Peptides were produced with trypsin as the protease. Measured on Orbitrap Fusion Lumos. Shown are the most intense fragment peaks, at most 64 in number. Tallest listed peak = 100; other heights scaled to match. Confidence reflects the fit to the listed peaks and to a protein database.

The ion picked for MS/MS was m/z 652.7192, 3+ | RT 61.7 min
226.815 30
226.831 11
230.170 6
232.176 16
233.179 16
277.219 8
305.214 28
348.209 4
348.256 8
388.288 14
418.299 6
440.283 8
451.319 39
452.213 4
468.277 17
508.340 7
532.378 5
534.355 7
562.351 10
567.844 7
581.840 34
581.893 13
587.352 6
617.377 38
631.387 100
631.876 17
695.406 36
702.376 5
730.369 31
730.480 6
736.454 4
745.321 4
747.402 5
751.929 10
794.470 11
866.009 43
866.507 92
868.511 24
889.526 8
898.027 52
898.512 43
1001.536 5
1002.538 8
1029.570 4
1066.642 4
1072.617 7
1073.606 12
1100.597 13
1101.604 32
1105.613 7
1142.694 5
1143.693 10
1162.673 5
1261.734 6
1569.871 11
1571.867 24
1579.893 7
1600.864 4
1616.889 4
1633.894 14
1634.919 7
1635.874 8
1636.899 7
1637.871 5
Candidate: (tmtpro)-YFDK(tmtpro)VPM(ox)K(tmtpro)
Assignment confidence: very strong, 99%
PTMs: a TMTpro tag on the N-terminus, a TMTpro tag on K4, oxidation on M7 and a TMTpro tag on K8 | Mass error: -0.7 ppm | Share of listed intensity explained: 33% | Backbone bonds with an ion: 5 of 7 | Measured neutral mass: 1955.136 Da | Order not shown by the fragments: F2-D3, P6-M7
Labelled peaks: 305.21 tag ion, 348.21 y3²⁺, 440.28 a1, 451.32 y1, 468.28 b1, 534.36 y2-CH4SO, 581.84 b4²⁺, 587.35 a2, 631.39 precursor-CH4SO³⁺, 695.41 y3, 702.38 a3, 730.37 b3, 730.48 y4-CH4SO, 794.47 y4, 1162.67 b4, 1261.73 b5